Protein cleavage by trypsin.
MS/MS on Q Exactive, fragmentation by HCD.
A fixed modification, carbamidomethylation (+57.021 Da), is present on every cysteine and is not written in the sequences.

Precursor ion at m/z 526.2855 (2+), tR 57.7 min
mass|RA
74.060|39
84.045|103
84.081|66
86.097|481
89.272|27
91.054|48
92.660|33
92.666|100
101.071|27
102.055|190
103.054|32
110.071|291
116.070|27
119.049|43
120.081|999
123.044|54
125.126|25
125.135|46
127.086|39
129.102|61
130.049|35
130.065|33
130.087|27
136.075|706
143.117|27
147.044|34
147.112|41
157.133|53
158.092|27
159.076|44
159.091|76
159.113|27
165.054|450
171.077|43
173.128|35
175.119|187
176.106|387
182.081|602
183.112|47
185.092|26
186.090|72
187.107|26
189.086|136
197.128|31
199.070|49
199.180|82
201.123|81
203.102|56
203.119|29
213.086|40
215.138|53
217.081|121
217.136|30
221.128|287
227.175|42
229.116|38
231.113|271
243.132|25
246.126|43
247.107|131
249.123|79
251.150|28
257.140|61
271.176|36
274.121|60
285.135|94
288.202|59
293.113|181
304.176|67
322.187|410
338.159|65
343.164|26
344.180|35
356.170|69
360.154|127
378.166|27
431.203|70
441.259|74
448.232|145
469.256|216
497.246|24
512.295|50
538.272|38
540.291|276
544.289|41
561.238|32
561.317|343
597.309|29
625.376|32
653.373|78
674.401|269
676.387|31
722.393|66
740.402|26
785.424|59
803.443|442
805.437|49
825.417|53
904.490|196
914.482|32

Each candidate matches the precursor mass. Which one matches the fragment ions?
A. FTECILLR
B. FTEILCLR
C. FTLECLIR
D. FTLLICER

The answer is B. Matched b and y ions stand at 7 for A, 9 for B, 6 for C and 4 for D.

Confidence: 99%
Ion assignments: 175.119 (y1) | 288.202 (y2) | 448.232 (y3) | 561.317 (y4) | 674.401 (y5) | 803.443 (y6) | 904.490 (y7) | 249.123 (b2) | 378.166 (b3) | 158.092 (y1-NH3) | 271.176 (y2-NH3) | 431.203 (y3-NH3) | 544.289 (y4-NH3) | 231.113 (b2-H2O) | 360.154 (b3-H2O) | 221.128 (a2) | 344.180 (int. TEI) | 74.060 (T immonium) | 84.045 (E-H2O immonium) | 86.097 (L/I immonium) | 102.055 (E immonium) | 120.081 (F immonium)